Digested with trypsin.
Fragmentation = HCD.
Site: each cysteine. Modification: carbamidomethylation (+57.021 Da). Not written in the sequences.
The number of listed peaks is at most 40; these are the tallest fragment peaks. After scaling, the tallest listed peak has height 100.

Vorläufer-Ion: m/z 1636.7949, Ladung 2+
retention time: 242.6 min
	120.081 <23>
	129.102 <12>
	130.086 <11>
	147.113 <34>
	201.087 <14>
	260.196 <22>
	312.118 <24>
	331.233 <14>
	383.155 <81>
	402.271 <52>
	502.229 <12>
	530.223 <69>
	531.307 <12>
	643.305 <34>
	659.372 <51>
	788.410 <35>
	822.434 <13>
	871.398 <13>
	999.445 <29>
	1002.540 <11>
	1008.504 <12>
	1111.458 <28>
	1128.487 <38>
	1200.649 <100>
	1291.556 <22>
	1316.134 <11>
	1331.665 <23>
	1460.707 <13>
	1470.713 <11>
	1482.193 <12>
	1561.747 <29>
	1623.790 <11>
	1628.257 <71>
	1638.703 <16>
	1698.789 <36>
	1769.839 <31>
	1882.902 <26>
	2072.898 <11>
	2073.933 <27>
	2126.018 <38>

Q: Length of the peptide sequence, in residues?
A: It contains 30 residues.

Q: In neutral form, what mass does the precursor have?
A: Subtract 1.00728 from the m/z and multiply the result by 2: 3271.575 Da.

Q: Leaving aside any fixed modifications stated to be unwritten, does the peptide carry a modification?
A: Yes. The peptide carries the following: cyclisation to pyroglutamate on the N-terminus.

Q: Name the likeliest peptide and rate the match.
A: (pyro)-QAEAFLNNQEYVLAHTEMPTTLEGAEAAIK
How sure: 99%

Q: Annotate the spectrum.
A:
y12 1200.65
b4 383.16
precursor-NH3²⁺ 1628.26
b5 530.22
y4 402.27
y7 659.37
b10 1128.49
y8 788.41
y1 147.11
b6 643.31
y17 1769.84
b9 999.45
y15 1561.75
b10-NH3 1111.46
b3 312.12
F immonium 120.08
y13 1331.67
y2 260.20
b11 1291.56
y3 331.23
int(AE) 201.09
b8 871.40
y14 1460.71
y5 531.31
y1-H2O 129.10
a5 502.23
y10 1002.54
y1-NH3 130.09
b18 2072.90

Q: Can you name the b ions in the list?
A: b3, b4, b5, b6, b8, b9, b10, b11 and b18.

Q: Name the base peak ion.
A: m/z 1200.649: y12, the last 12 residues (PTTLEGAEAAIK), charge 1+.

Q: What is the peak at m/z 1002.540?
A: The ion observed at m/z 1002.540 is y10. It represents the last 10 residues (TLEGAEAAIK), charge 1+.